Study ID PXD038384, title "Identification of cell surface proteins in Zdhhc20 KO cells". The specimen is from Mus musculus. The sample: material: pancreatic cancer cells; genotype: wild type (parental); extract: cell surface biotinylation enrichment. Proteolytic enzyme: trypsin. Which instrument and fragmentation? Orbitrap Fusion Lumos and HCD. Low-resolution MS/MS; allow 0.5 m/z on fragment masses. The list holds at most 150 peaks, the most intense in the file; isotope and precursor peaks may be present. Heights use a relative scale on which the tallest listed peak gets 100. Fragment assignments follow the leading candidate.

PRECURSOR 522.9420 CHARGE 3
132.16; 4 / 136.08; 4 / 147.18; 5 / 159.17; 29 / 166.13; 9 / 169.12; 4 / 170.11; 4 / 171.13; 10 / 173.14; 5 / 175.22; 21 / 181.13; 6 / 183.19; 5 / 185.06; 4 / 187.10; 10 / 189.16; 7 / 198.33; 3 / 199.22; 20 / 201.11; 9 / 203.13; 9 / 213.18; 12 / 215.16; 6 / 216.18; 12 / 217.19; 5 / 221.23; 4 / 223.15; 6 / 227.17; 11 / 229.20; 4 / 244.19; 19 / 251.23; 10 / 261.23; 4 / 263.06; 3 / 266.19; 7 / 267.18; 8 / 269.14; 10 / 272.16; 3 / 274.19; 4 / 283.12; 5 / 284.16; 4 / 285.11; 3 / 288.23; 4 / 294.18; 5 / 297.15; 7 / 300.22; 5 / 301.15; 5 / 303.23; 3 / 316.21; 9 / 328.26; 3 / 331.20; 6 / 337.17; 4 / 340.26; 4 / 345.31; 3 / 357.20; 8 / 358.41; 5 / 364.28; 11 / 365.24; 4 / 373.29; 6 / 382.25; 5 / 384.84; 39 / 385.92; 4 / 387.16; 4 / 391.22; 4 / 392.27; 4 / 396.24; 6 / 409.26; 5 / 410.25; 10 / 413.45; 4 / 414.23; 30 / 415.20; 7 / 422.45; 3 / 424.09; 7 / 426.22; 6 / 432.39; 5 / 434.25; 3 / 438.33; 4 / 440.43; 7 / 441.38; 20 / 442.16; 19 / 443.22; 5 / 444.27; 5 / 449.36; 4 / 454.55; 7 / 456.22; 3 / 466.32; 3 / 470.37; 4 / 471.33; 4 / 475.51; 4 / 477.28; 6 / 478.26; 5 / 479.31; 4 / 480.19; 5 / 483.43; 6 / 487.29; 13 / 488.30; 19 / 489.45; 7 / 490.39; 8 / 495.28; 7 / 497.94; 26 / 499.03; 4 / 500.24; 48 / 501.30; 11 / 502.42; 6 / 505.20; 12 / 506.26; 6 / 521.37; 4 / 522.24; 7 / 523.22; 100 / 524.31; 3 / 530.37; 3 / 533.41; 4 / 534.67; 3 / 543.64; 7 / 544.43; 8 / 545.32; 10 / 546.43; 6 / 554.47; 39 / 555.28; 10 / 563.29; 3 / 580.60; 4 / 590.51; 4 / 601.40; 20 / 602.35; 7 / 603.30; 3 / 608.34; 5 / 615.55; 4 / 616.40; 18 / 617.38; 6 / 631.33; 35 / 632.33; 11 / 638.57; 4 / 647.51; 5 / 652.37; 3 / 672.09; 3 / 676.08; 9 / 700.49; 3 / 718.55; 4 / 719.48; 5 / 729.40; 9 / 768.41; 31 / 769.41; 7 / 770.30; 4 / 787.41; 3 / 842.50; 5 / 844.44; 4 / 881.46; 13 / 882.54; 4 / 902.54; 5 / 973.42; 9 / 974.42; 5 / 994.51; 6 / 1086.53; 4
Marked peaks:
m/z 175.22: y1 +R
m/z 500.24: y4 +PLD
m/z 631.33: y5 +M
m/z 768.41: y6 +H
m/z 384.84: y6++
m/z 881.46: y7 +L
m/z 441.38: y7++
m/z 994.51: y8 +L
m/z 497.94: y8++
m/z 554.47: y9++ +L
m/z 647.51: y10++ +W
m/z 676.08: y11++ +G
m/z 719.48: y12++ +S
m/z 274.19: b3 +ESG
m/z 272.16: y2-H2O
m/z 545.32: a5 or y9-H2O++
m/z 159.17: W immonium
m/z 501.30: y4 isotope
m/z 632.33: y5 isotope
m/z 769.41: y6 isotope
m/z 882.54: y7 isotope
Peptide: ESGWLLLHMPLDR
Confidence: 0.99
Formula: C71H111N19O19S
Precursor mass error: +1.1 ppm
Cleavages seen: 10 of 12
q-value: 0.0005
Protein: Cadherin-3 (Cdh3, P10287)
Position in protein: 155-167
Neutral mass: 1565.804 Da